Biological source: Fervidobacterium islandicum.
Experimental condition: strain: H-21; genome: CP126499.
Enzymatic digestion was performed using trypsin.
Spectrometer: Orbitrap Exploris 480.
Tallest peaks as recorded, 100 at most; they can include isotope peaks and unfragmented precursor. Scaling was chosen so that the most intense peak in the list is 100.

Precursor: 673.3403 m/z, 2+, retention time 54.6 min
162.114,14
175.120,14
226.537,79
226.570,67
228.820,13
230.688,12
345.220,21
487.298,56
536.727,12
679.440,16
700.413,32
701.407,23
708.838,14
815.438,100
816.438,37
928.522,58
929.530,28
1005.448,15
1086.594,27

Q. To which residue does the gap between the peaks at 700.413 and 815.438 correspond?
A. Measured gap 115.025 versus residue mass 115.027: a match to aspartate (D).

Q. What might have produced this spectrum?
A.
1. DGSGTLDNVAAGIR 99%

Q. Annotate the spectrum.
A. 175.120 -> y1; 345.220 -> y3; 487.298 -> y5; 700.413 -> y7; 815.438 -> y8; 816.438 -> y8 13C; 928.522 -> y9; 929.530 -> y9 13C; 1086.594 -> y11

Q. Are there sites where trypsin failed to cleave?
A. No missed cleavages.

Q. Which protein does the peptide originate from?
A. S8 family serine peptidase (NA23_05775, A0AAI8CLQ9), residues 229 to 242.